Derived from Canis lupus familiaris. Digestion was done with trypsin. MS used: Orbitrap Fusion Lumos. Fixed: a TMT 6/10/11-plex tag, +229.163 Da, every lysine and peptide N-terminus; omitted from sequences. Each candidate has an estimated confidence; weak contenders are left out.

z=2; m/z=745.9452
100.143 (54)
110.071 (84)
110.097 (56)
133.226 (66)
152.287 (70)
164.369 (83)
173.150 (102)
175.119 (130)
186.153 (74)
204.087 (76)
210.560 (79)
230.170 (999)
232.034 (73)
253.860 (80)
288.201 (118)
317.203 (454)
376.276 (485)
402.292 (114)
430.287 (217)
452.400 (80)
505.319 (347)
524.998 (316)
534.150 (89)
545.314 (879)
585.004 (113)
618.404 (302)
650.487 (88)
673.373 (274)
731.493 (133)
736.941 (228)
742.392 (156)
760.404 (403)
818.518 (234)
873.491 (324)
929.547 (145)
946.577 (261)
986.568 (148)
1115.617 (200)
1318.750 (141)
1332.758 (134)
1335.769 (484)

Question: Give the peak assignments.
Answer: 376.276 [y1 +K] | 505.319 [y2 +E] | 618.404 [y3 +L] | 731.493 [y4 +L] | 818.518 [y5 +S] | 946.577 [y6 +Q] | 317.203 [b1 +S] | 430.287 [b2 +I] | 545.314 [b3 +D] | 673.373 [b4 +Q] | 760.404 [b5 +S] | 873.491 [b6 +L] | 986.568 [b7 +L] | 1115.617 [b8 +E] | 929.547 [y6-NH3] | 742.392 [b5-H2O] | 402.292 [a2] | 736.941 [parent-H2O++] | 230.170 [intact tag]

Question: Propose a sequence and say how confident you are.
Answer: SIDQSLLEK - 99%

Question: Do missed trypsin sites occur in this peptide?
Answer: It has none.

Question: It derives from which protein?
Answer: Cell growth regulator with RING finger domain protein 1 (A0A8C0M7C1), residues 269 to 277; number of other genes with the same peptide: 2.

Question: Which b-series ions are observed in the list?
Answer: b1, b2, b3, b4, b5, b6, b7 and b8.